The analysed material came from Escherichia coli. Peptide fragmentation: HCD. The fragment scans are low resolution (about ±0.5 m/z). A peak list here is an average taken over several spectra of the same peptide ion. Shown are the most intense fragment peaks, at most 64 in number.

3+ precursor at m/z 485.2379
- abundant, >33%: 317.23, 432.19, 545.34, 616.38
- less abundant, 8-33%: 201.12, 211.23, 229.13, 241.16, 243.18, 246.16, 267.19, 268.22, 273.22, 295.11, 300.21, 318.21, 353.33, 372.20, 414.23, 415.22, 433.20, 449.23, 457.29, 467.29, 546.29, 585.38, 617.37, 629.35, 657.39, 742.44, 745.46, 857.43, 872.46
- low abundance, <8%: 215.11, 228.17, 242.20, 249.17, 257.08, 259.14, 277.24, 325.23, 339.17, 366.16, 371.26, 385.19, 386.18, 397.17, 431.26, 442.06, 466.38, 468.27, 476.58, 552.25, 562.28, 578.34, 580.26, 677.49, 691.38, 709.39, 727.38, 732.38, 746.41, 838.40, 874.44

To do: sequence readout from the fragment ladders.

Taking the precursor at m/z 485.2379 with its charge of 3+, we get a neutral mass of 1452.692 Da.

y ladder as read from the C-terminus, with water plus a proton (19.018) as the base:
y2 246.16: +227.14 = possibly A + R, or K/Q + V, or L/I + N (order not shown)
y3 317.23: +71.07 = A
y4 432.19: +114.96 = D
y5 545.34: +113.15 = L/I
y6 616.38: +71.04 = A
y7 745.46: +129.08 = E
y8 874.44: +128.98 = E
From the end of the y ladder to the whole peptide (MH+): 579.26 = a gap of unknown composition

With a proton (1.007) as the starting point, the b ladder from the N-terminus reads:
b2 295.11: +294.10 = possibly F + F, or F + M(+15.99), or M + Y, or M(+15.99) + M(+15.99) (order not shown)
b3 366.16: +71.05 = A
b4 467.29: +101.13 = T
b6 709.39: +242.10 = possibly E + L/I, or K/Q + N (order not shown)
b7 838.40: +129.01 = E

Given the precursor mass, the b ion at 467.29 and the y ion at 874.44 break bonds that are 112.98 apart: L/I

Partial sequence: <294.10>ATLEEALDA<227.14>. Any L could be I.

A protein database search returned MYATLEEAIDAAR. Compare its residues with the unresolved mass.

MY accounts for the 294.10 gap (calc. 294.104).
AR accounts for the 227.14 gap (calc. 227.138).
Total: 1452.692 Da calculated, 1452.692 Da from the precursor.

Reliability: 99%
Annotated peaks: 246.16 y(2); 317.23 y(3); 432.19 y(4); 545.34 y(5); 273.22 y(5)(2+); 616.38 y(6); 745.46 y(7); 874.44 y(8); 295.11 b(2); 366.16 b(3); 467.29 b(4); 709.39 b(6); 838.40 b(7); 228.17 y(2)-H2O; 229.13 y(2)-NH3; 414.23 y(4)-H2O; 415.22 y(4)-NH3; 727.38 y(7)-H2O; 857.43 y(8)-NH3; 277.24 b(2)-H2O; 449.23 b(4)-H2O; 562.28 b(5)-H2O; 691.38 b(6)-H2O; 267.19 a(2); 433.20 y(4)+i; 546.29 y(5)+i; 617.37 y(6)+i; 746.41 y(7)+i